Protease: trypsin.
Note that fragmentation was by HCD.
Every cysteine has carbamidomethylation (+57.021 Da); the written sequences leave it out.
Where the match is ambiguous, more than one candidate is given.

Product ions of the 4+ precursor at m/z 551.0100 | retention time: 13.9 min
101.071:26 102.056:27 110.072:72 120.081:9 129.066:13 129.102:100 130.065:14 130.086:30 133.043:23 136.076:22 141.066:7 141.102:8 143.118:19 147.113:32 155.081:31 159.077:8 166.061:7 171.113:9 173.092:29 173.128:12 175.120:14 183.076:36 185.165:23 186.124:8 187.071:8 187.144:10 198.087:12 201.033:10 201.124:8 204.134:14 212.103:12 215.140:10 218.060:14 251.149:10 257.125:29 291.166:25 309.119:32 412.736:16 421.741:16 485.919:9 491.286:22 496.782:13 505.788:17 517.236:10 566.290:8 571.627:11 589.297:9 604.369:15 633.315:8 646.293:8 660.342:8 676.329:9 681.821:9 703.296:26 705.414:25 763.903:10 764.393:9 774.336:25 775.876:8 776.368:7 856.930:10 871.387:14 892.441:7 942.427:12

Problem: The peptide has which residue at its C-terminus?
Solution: Residue: lysine (K).

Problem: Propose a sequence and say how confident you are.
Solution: {"EAGCAGESSARDPAHTISISGK": 0.99}

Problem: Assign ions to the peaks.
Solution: 147.11 = y1; 204.13 = y2; 291.17 = y3; 491.29 = y5; 604.37 = y6; 705.41 = y7; 421.74 = y8^2; 505.79 = y10^2; 763.90 = y15^2; 856.93 = y17^2; 571.63 = y17^3; 892.44 = y18^2; 129.10 = y1-18; 130.09 = y1-17; 186.12 = y2-18; 412.74 = y8-18^2; 496.78 = y10-18^2; 183.08 = b2-18; 102.06 = a1; 173.09 = a2; 110.07 = H immonium; 133.04 = C(cam) immonium

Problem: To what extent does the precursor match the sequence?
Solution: The theoretical m/z is 551.0117, which gives an error of -3.2 ppm.

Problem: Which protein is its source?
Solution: Protein WWC3 (WWC3, Q9ULE0), residues 862 to 883.